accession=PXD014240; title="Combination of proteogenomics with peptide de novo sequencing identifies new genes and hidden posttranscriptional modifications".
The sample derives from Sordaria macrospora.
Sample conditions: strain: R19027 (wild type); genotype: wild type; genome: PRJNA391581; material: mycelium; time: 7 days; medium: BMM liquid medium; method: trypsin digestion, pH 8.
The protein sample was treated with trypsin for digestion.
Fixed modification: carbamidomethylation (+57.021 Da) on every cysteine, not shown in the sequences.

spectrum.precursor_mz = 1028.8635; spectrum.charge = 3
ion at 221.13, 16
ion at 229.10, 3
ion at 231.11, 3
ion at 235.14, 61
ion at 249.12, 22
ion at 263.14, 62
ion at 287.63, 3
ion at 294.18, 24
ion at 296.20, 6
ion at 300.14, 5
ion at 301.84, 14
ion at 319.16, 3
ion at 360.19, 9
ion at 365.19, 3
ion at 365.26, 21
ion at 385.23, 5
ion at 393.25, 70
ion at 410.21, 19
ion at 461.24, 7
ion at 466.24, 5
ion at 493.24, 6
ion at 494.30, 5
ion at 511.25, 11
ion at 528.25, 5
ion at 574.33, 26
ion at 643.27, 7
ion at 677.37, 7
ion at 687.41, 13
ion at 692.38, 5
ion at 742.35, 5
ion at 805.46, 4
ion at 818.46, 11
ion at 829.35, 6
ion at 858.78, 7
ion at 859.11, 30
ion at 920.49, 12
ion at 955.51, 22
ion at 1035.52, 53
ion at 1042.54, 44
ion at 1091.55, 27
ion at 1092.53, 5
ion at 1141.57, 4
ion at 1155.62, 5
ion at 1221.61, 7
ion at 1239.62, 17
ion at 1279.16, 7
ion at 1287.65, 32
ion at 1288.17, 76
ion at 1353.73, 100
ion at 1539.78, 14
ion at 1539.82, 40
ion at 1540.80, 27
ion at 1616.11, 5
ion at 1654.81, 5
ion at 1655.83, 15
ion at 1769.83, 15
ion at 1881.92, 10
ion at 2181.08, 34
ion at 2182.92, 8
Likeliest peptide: YVFTPPVVPMALDDWPTLSHMILTGQR
Probability: 99%
Mods: none
Formula: C143H218N34O38S2
Share of listed intensity explained: 69%
Bond coverage: 15 of 26
Organism: Sordaria macrospora
Observed mass: 3083.569 Da
Residues the ladder does not order: Y1-V2, P5-V8, P9-D13, P16-T17, G25-R27
Interpreted peaks:
* 221.13 = int. FT-CO
* 229.10 = int. PM
* 231.11 = int. FT-H2O
* 235.14 = a2
* 249.12 = int. FT
* 263.14 = b2
* 294.18 = int. PPV
* 296.20 = int. PVV
* 300.14 = int. PMA
* 360.19 = y3
* 393.25 = int. PPVV
* 410.21 = b3
* 461.24 = y4
* 493.24 = b4-H2O
* 511.25 = b4
* 528.25 = int. PMALD
* 574.33 = y5
* 643.27 = int. PMALDD
* 677.37 = y12^2+
* 687.41 = y6
* 818.46 = y7
* 955.51 = y8
* 1042.54 = y9
* 1091.55 = y19^2+
* 1155.62 = y10
* 1279.16 = y23-NH3^2+
* 1287.65 = y23^2+
* 1288.17 = y23^2+ iso1
* 1353.73 = y12
* 1539.82 = y13
* 1654.81 = y14